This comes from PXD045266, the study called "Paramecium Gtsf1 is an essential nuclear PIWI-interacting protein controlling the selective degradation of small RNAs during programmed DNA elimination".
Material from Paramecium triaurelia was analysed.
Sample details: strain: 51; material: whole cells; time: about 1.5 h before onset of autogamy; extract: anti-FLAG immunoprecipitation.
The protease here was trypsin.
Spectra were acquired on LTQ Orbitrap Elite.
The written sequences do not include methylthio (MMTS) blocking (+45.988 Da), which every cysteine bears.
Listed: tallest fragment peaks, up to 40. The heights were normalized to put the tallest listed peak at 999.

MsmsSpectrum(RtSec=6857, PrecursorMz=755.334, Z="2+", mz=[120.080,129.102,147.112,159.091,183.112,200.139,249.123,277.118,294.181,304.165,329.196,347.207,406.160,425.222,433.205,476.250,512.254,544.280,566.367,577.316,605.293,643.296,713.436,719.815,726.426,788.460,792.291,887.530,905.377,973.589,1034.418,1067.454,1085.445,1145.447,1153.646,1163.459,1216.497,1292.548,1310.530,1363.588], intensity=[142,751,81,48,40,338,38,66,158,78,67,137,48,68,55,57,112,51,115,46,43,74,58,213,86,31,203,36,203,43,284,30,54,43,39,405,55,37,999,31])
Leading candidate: AKFEELCMSMFK (0.99)
PTMs: only the fixed ones; Chemical formula: C66H104N14O18S4; Cleavages seen: 11 of 11; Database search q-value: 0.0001; Measured neutral mass: 1508.653 Da; Residues whose order the peaks leave open: none
Matched peaks: 120.080 is imm(F) | 129.102 is y1-H2O | 147.112 is y1 | 183.112 is b2-NH3 | 200.139 is b2 | 249.123 is int. FE-CO | 277.118 is int. FE | 294.181 is y2 | 329.196 is b3-H2O | 347.207 is b3 | 406.160 is int. FEE | 425.222 is y3 | 476.250 is b4 | 512.254 is y4 | 605.293 is b5 | 643.296 is y5 | 719.815 is y11²⁺ | 792.291 is y6 | 905.377 is y7 | 1034.418 is y8 | 1085.445 is b9 | 1145.447 is y9-H2O | 1163.459 is y9 | 1216.497 is b10 | 1310.530 is y10